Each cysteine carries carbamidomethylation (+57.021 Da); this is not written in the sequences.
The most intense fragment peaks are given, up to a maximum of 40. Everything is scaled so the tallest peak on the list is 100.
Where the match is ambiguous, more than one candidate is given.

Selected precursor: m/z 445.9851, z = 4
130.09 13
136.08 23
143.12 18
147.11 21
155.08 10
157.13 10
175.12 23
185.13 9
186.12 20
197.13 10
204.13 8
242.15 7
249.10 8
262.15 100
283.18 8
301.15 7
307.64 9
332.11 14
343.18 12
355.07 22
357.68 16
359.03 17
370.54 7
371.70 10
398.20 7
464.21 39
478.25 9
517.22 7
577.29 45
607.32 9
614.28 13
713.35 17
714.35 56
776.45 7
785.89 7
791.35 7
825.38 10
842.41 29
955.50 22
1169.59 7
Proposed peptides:
#1 IPGKDTDVLQHLSDSR (almost certain)
Mods: none; Formula: C75H125N23O27; Mass error: -0.1 ppm; Explained intensity: 65%; Bond coverage: 9 of 15; Measured neutral mass: 1779.911 Da; Order taken from the database: I1-P2, G3-T6, D7-V8, S13-D14
Peak labels:
155.08 int. PG
175.12 y1+
186.12 int. GK
242.15 int. LQ
262.15 y2+
283.18 int. PGK
301.15 int. GKD
332.11 int. DTD
357.68 y6++
398.20 int. PGKD
464.21 y4+
478.25 y8++
577.29 y5+
614.28 int. PGKDTD
714.35 y6+
785.89 y14++
825.38 y7-NH3+
842.41 y7+
955.50 y8+
1169.59 y10+

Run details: The biological material was derived from Homo sapiens. Sample details: clinical group: histologically normal; time: fetal; material: heart; extract: SDS-PAGE gel protein fractionation; method: gel fractionation, LTQ Orbitrap Velos; fraction: 12. Cleavage enzyme: trypsin. Acquired with HCD fragmentation.